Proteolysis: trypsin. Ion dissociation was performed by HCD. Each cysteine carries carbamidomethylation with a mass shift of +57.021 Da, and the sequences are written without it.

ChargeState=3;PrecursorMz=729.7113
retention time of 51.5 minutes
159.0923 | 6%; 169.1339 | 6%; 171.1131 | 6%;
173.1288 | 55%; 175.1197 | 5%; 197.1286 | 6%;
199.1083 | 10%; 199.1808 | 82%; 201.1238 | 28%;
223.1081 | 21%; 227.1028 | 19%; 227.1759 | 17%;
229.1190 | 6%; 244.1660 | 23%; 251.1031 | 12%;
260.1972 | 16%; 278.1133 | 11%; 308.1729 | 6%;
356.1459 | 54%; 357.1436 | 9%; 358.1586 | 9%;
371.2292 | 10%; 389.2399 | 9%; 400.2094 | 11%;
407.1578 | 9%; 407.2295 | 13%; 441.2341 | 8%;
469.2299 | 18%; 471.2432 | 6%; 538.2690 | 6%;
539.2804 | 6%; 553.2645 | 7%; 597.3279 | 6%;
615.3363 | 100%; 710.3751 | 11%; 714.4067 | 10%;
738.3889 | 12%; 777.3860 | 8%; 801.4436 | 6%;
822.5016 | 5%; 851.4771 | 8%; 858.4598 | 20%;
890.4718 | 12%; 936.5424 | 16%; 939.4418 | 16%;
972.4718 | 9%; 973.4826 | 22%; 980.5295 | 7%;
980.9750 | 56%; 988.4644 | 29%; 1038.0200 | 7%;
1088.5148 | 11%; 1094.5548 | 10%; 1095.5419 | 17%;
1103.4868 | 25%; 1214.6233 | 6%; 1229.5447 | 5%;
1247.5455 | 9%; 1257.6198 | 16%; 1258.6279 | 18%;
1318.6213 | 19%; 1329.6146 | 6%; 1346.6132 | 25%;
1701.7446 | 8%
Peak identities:
- imm W, 159.0923
- a2, 199.1808
- b2, 227.1759
- y2, 260.1972
- y5^2+, 308.1729
- internal PEE, 356.1459
- y3-H2O, 371.2292
- y3, 389.2399
- internal GWR, 400.2094
- internal PEEI, 469.2299
- y5-H2O, 597.3279
- y5, 615.3363
- y6, 714.4067
- y7, 801.4436
- b7, 822.5016
- y8, 858.4598
- b8, 936.5424
- y17-NH3^2+, 972.4718
- y9, 973.4826
- y17^2+, 980.9750
- y10, 1088.5148
- b10, 1214.6233
First choice: LIGWRPVNYDDGSVPEEIK
Match confidence: 0.99
Lower-ranked matches: none in contention
Modified residues: none; Elemental formula: C99H151N25O31; Calculated mass: 2186.1008 Da; Error: +5.2 ppm; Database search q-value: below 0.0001; Measured neutral mass: 2186.112 Da